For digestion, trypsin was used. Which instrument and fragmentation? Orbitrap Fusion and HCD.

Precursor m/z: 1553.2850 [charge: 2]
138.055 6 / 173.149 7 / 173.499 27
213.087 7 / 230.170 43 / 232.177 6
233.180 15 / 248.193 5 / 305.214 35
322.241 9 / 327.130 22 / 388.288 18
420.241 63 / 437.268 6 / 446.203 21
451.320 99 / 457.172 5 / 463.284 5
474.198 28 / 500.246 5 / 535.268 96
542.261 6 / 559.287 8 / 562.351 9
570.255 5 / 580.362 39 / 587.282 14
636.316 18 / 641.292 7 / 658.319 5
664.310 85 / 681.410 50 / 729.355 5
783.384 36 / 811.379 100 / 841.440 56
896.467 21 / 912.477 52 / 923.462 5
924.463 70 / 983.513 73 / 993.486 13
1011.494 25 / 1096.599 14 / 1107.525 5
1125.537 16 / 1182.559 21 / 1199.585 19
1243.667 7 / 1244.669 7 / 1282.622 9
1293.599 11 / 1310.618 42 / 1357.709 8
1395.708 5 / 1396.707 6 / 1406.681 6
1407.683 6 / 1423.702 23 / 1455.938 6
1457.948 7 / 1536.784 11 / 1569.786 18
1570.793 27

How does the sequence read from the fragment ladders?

The precursor, m/z 1553.2850 with charge state 2+, has neutral mass 3104.555 Da.

y series, read from the C-terminus, starting from water plus a proton (19.018):
y1 451.320: +432.302 = K(+304.21)
y2 580.362: +129.042 = E
y3 681.410: +101.048 = T
y4 841.440: +160.030 = C(+57.02)
y5 912.477: +71.037 = A
y6 983.513: +71.036 = A
y7 1096.599: +113.086 = L/I
y8 1243.667: +147.068 = F
y9 1357.709: +114.042 = N
y11 1569.786: +212.077 = maybe D + P; order not shown
Last y ion to MH+: 1535.78 = a gap of unknown composition

b series | from N-terminus | start H+ (1.007):
b1 420.241: +419.234 = D with the terminal +304.21
b2 535.268: +115.027 = D
b3 664.310: +129.042 = E
b4 811.379: +147.069 = F
b5 924.463: +113.084 = L/I
b6 1011.494: +87.031 = S
b7 1125.537: +114.043 = N
b8 1182.559: +57.022 = G
b9 1310.618: +128.059 = Q
b10 1423.702: +113.084 = L/I
b11 1536.784: +113.082 = L/I

Result: [+304.2071]-DDEFLSNGQLL<gap 212.077>NFLAAC[+57.0215]TEK[+304.2071], incomplete where a mass is shown. Each L may be isoleucine.

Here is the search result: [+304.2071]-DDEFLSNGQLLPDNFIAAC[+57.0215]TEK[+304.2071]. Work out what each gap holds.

212.077 = PD (calculated 212.080)
Its calculated mass is 3104.562 Da, and the precursor gives 3104.555.

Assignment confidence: 0.99
Explained peaks: 811.379 b(4) | 451.320 y(1) | 535.268 b(2) | 664.310 b(3) | 983.513 y(6) | 924.463 b(5) | 420.241 b(1) | 841.440 y(4) | 912.477 y(5) | 681.410 y(3) | 1310.618 b(9) | 580.362 y(2) | 783.384 a(4) | 305.214 whole tag | 474.198 internal PDNF | 1570.793 y(11) iso1 | 1011.494 b(6) | 1423.702 b(10) | 327.130 internal PDN | 1182.559 b(8) | 896.467 a(5) | 636.316 a(3) | 1569.786 y(11) | 1125.537 b(7) | 1096.599 y(7) | 587.282 internal PDNFI | 993.486 b(6)-H2O | 1536.784 b(11) | 1293.599 b(9)-NH3 | 1282.622 a(9) | 562.351 y(2)-H2O | 1357.709 y(9) | 213.087 internal PD | 1244.669 y(8) iso1 | 1243.667 y(8) | 1407.683 b(10)-NH3 iso1 | 1396.707 a(10) iso1 | 1406.681 b(10)-NH3 | 1107.525 b(7)-H2O | 1395.708 a(10) | 658.319 internal PDNFIA